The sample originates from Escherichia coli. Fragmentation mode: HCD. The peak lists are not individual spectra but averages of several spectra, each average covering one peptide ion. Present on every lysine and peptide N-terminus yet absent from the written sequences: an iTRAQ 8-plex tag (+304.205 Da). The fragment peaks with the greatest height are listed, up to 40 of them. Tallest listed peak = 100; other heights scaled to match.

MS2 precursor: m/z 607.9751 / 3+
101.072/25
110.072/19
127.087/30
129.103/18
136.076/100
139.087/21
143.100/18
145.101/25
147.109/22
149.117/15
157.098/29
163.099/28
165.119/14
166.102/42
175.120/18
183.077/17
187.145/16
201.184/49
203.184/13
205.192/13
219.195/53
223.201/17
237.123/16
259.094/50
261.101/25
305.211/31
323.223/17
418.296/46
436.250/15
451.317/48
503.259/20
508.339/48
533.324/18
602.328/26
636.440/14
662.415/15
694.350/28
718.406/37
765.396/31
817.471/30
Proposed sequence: MSGGGVTYYVEQAR (prob. 0.90)
PTMs: only the fixed ones | Elemental formula: C72[13C]7H124N21[15N]O25S | Cleavages seen: 6 of 13 | Protein match: Probable dimethyl sulfoxide reductase chain YnfF (ynfF, P77783) | Protein's organism: Escherichia coli | Residues whose order the peaks leave open: S2-G5, V6-Y8, E11-A13
Identified fragments:
  101.072 imm(Q)
  136.076 imm(Y)
  175.120 y1+
  305.211 cleaved tag
  436.250 b1+
  503.259 y4+
  602.328 y5+
  694.350 b5+
  765.396 y6+